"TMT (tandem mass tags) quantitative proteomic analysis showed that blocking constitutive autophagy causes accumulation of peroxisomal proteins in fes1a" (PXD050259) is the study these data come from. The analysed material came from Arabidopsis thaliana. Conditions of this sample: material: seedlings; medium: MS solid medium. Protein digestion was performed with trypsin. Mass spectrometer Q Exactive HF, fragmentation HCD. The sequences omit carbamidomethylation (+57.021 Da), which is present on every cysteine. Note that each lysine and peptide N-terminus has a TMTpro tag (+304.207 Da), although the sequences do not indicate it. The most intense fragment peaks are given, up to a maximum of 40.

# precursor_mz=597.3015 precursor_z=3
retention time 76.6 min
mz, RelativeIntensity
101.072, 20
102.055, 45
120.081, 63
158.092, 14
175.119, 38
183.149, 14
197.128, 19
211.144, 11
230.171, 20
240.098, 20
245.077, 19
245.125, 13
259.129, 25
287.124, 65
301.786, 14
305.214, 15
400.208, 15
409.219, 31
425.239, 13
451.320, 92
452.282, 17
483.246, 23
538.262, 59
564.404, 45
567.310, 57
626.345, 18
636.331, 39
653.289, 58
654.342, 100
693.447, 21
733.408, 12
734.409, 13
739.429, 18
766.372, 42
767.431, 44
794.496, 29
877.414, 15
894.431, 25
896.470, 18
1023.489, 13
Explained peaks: y1 +R at 175.12; y3 +FS at 409.22; y4 +E at 538.26; y5 +D at 653.29; y6 +L at 766.37; y7 +Q at 894.43; b1 +F at 452.28; b2 +D at 567.31; b3 +S at 654.34; b4 +L at 767.43; b5 +E at 896.47; y1-NH3 at 158.09; y2-NH3 at 245.13; y7-NH3 at 877.41; b3-H2O at 636.33; a3 at 626.35; a4 at 739.43; internal DE at 245.08; imm. Q at 101.07; imm. E at 102.06; imm. F at 120.08; tag ion at 305.21
Call: FDSLEQLDEFSR (firm)
Modified residues: only the fixed ones | Intensity explained: 62% | Backbone bonds with an ion: 10 of 11 | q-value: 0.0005 | Neutral mass: 1788.883 Da